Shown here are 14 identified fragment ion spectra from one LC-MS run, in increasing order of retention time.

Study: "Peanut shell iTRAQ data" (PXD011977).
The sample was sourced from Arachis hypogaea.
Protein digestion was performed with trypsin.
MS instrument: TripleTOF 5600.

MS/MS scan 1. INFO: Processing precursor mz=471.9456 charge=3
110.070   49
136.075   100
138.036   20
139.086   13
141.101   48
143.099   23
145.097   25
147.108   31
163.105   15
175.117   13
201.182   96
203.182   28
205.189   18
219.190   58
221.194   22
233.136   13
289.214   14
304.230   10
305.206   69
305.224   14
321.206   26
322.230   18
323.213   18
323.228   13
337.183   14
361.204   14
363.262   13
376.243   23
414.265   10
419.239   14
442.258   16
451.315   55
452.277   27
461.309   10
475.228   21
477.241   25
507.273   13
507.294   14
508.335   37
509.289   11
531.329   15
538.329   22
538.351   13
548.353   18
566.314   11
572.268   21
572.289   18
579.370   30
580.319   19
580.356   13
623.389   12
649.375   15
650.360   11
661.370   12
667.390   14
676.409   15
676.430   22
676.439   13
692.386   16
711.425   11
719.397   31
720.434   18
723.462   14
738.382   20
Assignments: 451.32 = y1 +K(itraq8), 508.34 = y2 +G, 579.37 = y3 +A, 676.43 = y4 +P, 452.28 = b1 +(itraq8)-F
Likeliest peptide: (itraq8)-FGASAPAGK(itraq8) (probable, 90%)

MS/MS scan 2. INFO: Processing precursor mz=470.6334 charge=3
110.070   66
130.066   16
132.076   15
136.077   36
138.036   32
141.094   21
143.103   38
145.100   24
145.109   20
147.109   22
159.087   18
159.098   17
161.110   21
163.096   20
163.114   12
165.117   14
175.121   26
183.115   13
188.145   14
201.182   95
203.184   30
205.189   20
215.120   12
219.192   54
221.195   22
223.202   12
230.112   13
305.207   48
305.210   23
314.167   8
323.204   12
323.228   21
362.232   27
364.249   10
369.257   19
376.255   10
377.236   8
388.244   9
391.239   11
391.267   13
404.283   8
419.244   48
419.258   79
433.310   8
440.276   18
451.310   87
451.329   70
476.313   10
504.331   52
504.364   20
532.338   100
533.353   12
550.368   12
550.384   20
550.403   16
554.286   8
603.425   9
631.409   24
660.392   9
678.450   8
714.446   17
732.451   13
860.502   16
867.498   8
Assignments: 451.31 = y1 +K(itraq8), 550.38 = y2 +V, 678.45 = y3 +Q, 362.23 = b1 +(itraq8)-G, 419.26 = b2 +G, 532.34 = b3 +I, 631.41 = b4 +V, 732.45 = b5 +T, 860.50 = b6 +Q, 533.35 = y2-NH3, 714.45 = b5-H2O, 391.27 = a2, 305.21 = tag ion
Likeliest peptide: (itraq8)-GGIVTQVK(itraq8) (secure, 99%)

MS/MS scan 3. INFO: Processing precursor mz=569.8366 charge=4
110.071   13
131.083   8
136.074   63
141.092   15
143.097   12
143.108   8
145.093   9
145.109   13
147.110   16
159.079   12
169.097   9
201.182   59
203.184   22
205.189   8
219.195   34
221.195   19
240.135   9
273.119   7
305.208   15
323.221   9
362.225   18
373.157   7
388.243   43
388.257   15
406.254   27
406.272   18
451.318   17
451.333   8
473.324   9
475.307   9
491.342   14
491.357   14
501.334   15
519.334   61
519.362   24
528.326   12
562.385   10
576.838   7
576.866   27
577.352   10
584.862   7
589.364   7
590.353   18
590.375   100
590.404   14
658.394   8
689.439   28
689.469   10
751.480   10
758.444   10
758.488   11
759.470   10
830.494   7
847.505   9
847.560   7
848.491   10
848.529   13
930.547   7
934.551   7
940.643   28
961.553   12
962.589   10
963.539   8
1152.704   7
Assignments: 451.32 = y1 +K(itraq8), 940.64 = y3 +GK(itraq8), 528.33 = y4²⁺ +D, 1152.70 = y5 +P, 576.87 = y5²⁺, 658.39 = y6²⁺ +Y, 406.25 = b1 +(itraq8)-T, 519.33 = b2 +L, 590.38 = b3 +A, 689.44 = b4 +V, 847.51 = b6 +SA, 961.55 = b7 +N, 501.33 = b2-H2O, 491.34 = a2, 562.39 = a3, 136.07 = immonium Y, 305.21 = tag ion
Likeliest peptide: (itraq8)-TLAVSANYPDGK(itraq8)K(itraq8) (secure, 99%)
Source protein: Legume lectin domain-containing protein (Ahy_A09g041451, A0A445BCT0)
Location: 204-216

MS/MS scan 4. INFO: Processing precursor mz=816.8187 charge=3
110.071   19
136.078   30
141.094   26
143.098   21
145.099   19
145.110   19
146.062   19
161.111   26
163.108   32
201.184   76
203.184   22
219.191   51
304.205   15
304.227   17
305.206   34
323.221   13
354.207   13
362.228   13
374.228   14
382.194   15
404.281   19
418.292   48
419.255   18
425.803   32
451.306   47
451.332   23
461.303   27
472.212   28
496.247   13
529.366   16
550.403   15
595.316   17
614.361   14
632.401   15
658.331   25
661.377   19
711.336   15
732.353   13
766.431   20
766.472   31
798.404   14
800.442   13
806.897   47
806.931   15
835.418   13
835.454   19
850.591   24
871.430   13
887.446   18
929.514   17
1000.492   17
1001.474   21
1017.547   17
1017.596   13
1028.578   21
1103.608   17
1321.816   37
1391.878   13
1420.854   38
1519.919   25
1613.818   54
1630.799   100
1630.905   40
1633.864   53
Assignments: 451.31 = y1 +K(itraq8), 766.47 = y4 +SEV, 929.51 = y5 +Y, 1028.58 = y6 +V, 418.29 = b1 +(itraq8)-L, 850.59 = b2 +K(itraq8), 425.80 = b2²⁺, 1321.82 = b7, 1420.85 = b8 +V, 1519.92 = b9 +V, 136.08 = immonium Y
Likeliest peptide: (itraq8)-LK(itraq8)PTSADVVYSEVK(itraq8) (probable, 90%)
Source protein: Uncharacterized protein (Ahy_B03g062802, A0A444ZVR5)
Location: 1116-1129

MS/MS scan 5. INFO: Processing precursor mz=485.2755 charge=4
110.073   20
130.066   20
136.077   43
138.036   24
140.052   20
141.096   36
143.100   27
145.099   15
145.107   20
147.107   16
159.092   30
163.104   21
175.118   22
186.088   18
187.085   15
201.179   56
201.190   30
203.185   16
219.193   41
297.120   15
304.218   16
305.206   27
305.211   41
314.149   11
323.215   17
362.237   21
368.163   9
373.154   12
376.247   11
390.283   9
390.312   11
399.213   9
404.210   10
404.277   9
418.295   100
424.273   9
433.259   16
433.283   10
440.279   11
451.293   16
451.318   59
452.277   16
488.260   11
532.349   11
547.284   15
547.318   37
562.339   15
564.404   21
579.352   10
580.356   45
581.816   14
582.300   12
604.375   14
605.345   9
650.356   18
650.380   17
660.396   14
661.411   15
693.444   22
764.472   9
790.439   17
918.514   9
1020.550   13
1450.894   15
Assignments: 451.32 = y1 +K(itraq8), 580.36 = y2 +E, 693.44 = y3 +L, 764.47 = y4 +A, 418.30 = b1 +(itraq8)-I, 604.38 = b2 +W, 790.44 = b4 +GE, 159.09 = immonium W, 305.21 = tag ion
Likeliest peptide: (itraq8)-IWGEQGQAALEK(itraq8) (secure, 99%)

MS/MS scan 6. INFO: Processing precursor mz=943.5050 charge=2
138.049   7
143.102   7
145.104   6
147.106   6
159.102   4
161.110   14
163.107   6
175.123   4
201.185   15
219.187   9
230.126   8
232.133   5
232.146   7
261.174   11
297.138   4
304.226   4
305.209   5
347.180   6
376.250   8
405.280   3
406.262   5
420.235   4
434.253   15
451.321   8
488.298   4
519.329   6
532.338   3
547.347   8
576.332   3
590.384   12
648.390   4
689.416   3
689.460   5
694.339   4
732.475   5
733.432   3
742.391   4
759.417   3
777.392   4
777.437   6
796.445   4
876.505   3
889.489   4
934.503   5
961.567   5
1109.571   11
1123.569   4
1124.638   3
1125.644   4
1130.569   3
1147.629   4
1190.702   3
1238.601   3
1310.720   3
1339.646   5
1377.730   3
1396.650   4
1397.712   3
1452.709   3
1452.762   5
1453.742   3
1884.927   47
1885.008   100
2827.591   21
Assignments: 742.39 = y5, 1109.57 = y9, 1238.60 = y10 +E, 1339.65 = y11 +T, 1452.76 = y12 +L, 434.25 = b1 +(itraq8)-E, 547.35 = b2 +L, 648.39 = b3 +T, 777.44 = b4 +E, 759.42 = b4-H2O, 406.26 = a1, 934.50 = p-H2O²⁺
Likeliest peptide: (itraq8)-ELTEPAQAIYYQR (probable, 90%)

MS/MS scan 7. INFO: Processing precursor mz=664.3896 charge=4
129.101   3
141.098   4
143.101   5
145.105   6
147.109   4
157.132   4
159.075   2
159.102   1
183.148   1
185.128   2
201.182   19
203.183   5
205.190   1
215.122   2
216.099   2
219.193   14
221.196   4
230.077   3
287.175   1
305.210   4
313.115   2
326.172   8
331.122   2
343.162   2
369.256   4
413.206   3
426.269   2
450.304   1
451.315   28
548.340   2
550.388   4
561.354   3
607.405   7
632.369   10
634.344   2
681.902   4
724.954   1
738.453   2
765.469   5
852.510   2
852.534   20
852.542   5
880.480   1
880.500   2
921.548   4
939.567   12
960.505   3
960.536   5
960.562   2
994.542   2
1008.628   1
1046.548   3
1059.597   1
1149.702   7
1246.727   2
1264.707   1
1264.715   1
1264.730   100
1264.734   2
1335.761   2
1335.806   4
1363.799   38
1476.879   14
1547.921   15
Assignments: 451.32 = y1 +K(itraq8), 550.39 = y2 +V, 607.41 = y3 +G, 765.47 = y5 +TG, 880.50 = y6 +D, 994.54 = y7 +N, 369.26 = b1²⁺ +(itraq8)-K(itraq8), 852.54 = b2 +D, 939.57 = b3 +S, 1149.70 = b5 +PL, 1264.73 = b6 +D, 1363.80 = b7 +V, 1476.88 = b8 +I, 1547.92 = b9 +A, 921.55 = b3-H2O, 1246.73 = b6-H2O, 1335.81 = a7, 216.10 = TGG internal, 313.12 = NDT-H2O internal, 326.17 = PLD internal, 331.12 = NDT internal, 343.16 = IND internal, 305.21 = tag ion
Likeliest peptide: (itraq8)-K(itraq8)DSPLDVIAINDTGGVK(itraq8) (secure, 99%)

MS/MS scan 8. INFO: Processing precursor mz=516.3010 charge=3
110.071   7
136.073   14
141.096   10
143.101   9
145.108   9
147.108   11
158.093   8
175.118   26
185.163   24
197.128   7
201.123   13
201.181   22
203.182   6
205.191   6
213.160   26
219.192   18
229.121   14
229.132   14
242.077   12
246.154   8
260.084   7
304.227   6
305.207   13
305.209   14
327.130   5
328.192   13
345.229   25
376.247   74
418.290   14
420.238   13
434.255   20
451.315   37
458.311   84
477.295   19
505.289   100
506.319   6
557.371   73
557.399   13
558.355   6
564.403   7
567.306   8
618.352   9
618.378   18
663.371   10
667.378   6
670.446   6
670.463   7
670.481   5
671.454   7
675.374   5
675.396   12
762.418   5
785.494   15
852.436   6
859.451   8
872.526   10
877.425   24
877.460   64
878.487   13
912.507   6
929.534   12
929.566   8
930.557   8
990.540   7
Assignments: 175.12 = y1 +R, 246.15 = y2 +A, 345.23 = y3 +V, 458.31 = y4 +I, 557.37 = y5 +V, 670.46 = y6 +I, 785.49 = y7 +D, 872.53 = y8 +S, 929.53 = y9 +G, 376.25 = b1 +(itraq8)-A, 505.29 = b2 +E, 618.38 = b3 +I, 675.40 = b4 +G, 762.42 = b5 +S, 877.46 = b6 +D, 990.54 = b7 +I, 158.09 = y1-NH3, 229.13 = y2-NH3, 328.19 = y3-NH3, 912.51 = y9-NH3, 859.45 = b6-H2O, 477.30 = a2, 185.16 = IV-CO internal, 213.16 = IV internal, 305.21 = tag ion
Likeliest peptide: (itraq8)-AEIGSDIVIVAR (probable, 90%)
Source protein: Uncharacterized protein (Ahy_A04g017068, A0A445D9V5)
Location: 229-240

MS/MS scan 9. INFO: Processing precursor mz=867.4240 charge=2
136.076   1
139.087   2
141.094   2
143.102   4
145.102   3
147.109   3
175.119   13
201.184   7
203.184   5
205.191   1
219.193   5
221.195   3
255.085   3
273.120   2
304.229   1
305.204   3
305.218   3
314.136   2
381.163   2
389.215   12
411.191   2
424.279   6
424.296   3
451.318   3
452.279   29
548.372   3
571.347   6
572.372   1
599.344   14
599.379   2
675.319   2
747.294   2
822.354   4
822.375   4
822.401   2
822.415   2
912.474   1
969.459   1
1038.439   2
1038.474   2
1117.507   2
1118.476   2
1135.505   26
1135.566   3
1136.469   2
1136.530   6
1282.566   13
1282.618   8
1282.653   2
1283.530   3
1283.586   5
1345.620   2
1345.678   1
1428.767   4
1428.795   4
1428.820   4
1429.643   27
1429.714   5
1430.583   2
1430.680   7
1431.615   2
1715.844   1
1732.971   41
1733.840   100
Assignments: 175.12 = y1 +R, 389.22 = y3 +VD, 675.32 = y6 +GND, 822.38 = y7 +F, 1038.44 = y9 +SE, 1135.51 = y10 +P, 1282.57 = y11 +F, 452.28 = b1 +(itraq8)-F, 599.34 = b2 +F, 912.47 = b5 +PSE, 1345.62 = b9, 273.12 = y2-NH3, 1117.51 = y10-H2O, 1118.48 = y10-NH3, 424.28 = a1, 571.35 = a2, 1733.84 = p, 314.14 = PSE internal
Likeliest peptide: (itraq8)-FFPSEFGNDVDR (secure, 99%)

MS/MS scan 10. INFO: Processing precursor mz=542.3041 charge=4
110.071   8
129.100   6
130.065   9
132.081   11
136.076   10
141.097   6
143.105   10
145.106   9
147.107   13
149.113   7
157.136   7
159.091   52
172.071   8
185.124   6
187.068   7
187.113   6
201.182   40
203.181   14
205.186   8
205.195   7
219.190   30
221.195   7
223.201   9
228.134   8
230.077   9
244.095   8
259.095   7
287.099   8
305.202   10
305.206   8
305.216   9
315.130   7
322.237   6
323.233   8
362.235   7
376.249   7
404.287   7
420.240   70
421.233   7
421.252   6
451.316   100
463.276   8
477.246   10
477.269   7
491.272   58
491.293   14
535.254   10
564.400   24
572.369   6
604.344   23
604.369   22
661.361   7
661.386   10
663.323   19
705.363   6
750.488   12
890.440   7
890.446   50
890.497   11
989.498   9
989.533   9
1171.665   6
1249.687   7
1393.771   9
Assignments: 451.32 = y1 +K(itraq8), 564.40 = y2 +L, 750.49 = y3 +W, 420.24 = b1 +(itraq8)-D, 491.27 = b2 +A, 604.37 = b3 +L, 661.39 = b4 +G, 890.45 = b6 +ND, 989.53 = b7 +V, 463.28 = a2, 172.07 = GN internal, 230.08 = ND internal, 287.10 = GND internal, 315.13 = ADQ internal, 159.09 = immonium W
Likeliest peptide: (itraq8)-DALGNDVLADQWLK(itraq8) (secure, 99%)
Source protein: plastoquinol--plastocyanin reductase (Ahy_A08g039704, A0A445BX16)
Location: 167-180

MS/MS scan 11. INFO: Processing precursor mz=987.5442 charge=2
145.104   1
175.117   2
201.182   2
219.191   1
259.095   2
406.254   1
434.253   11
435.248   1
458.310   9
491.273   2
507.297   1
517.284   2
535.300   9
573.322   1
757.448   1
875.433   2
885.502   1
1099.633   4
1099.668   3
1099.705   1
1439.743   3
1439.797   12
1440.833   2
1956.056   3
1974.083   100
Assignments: 175.12 = y1 +R, 458.31 = y4 +VAL, 573.32 = y5 +D, 757.45 = y7 +AL, 885.50 = y8 +Q, 1099.63 = y10 +TI, 1439.80 = y13 +PQD, 434.25 = b1 +(itraq8)-E, 535.30 = b2 +T, 875.43 = b5 +PQD, 517.28 = b2-H2O, 406.25 = a1, 507.30 = a2
Likeliest peptide: (itraq8)-ETPQDTIQALDVALR (secure, 99%)

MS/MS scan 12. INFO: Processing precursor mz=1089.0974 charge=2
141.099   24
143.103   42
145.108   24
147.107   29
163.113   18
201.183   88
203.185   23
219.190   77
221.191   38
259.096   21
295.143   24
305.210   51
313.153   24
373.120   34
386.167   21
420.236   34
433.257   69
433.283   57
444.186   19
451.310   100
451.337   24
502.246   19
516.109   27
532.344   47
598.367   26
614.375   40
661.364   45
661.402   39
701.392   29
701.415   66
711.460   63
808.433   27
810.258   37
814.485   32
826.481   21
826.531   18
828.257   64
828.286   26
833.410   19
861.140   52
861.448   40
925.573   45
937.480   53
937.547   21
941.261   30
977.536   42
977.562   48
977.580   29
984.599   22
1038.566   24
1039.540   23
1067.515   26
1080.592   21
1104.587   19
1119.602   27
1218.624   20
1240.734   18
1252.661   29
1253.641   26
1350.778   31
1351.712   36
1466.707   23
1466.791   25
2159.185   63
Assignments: 451.31 = y1 +K(itraq8), 598.37 = y2 +F, 711.46 = y3 +L, 826.48 = y4 +D, 925.57 = y5 +V, 433.26 = b1 +(itraq8)-Q, 532.34 = b2 +V, 661.36 = b3 +E, 808.43 = b4 +F, 937.48 = b5 +E, 1252.66 = b8 +TVD, 1351.71 = b9 +V, 1466.71 = b10 +D, 1119.60 = b7-H2O, 1080.59 = p-NH3²⁺, 305.21 = tag ion
Likeliest peptide: (itraq8)-QVEFETVDVDLFK(itraq8) (secure, 99%)

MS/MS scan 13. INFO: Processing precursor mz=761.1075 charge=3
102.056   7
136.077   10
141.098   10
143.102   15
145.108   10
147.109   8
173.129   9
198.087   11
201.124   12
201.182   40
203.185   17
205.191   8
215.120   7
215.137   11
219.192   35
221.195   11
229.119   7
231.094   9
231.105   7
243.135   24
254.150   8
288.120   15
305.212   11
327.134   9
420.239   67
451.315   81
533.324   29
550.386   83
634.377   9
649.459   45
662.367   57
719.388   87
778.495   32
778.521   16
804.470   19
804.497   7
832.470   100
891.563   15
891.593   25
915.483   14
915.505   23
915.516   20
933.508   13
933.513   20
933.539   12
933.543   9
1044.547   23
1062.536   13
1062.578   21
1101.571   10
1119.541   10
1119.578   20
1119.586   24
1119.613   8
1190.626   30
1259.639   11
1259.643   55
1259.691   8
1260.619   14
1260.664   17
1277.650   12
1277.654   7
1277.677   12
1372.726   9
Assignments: 451.32 = y1 +K(itraq8), 550.39 = y2 +V, 649.46 = y3 +V, 778.50 = y4 +E, 891.59 = y5 +I, 420.24 = b1 +(itraq8)-D, 533.32 = b2 +L, 662.37 = b3 +E, 719.39 = b4 +G, 832.47 = b5 +L, 933.51 = b6 +T, 1062.58 = b7 +E, 1119.59 = b8 +G, 1190.63 = b9 +A, 1277.65 = b10 +S, 915.51 = b6-H2O, 1044.55 = b7-H2O, 1101.57 = b8-H2O, 1259.64 = b10-H2O, 1372.73 = b11-H2O, 634.38 = a3, 173.13 = SI-CO internal, 201.12 = SI internal, 229.12 = EV internal, 243.14 = LE internal, 288.12 = TEG internal, 102.06 = immonium E, 305.21 = tag ion
Likeliest peptide: (itraq8)-DLEGLTEGASIIEVVK(itraq8) (secure, 99%)

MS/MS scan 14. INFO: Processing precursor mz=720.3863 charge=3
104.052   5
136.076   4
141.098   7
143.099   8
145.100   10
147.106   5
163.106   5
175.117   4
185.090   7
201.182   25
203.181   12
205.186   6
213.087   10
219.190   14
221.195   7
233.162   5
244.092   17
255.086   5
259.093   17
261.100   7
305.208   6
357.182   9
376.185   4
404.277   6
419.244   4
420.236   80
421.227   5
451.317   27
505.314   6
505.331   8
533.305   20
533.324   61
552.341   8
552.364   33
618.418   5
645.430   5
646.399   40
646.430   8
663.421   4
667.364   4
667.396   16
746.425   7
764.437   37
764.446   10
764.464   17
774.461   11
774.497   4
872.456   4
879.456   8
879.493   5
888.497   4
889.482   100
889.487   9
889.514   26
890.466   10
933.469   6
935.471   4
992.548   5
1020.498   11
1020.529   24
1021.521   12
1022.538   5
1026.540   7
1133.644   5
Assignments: 451.32 = y1 +K(itraq8), 552.36 = y2 +T, 667.40 = y3 +D, 764.45 = y4 +P, 879.46 = y5 +D, 1026.54 = y6 +F, 420.24 = b1 +(itraq8)-D, 533.32 = b2 +I, 646.40 = b3 +L, 774.46 = b4 +Q, 889.49 = b5 +D, 1020.53 = b6 +M, 746.43 = y4-H2O, 872.46 = b5-NH3, 505.33 = a2, 618.42 = a3, 185.09 = DP-CO internal, 213.09 = DP internal, 244.09 = QD internal, 376.19 = LFD internal, 104.05 = immonium M
Likeliest peptide: (itraq8)-DILQDMLFDPDTK(itraq8) (secure, 99%)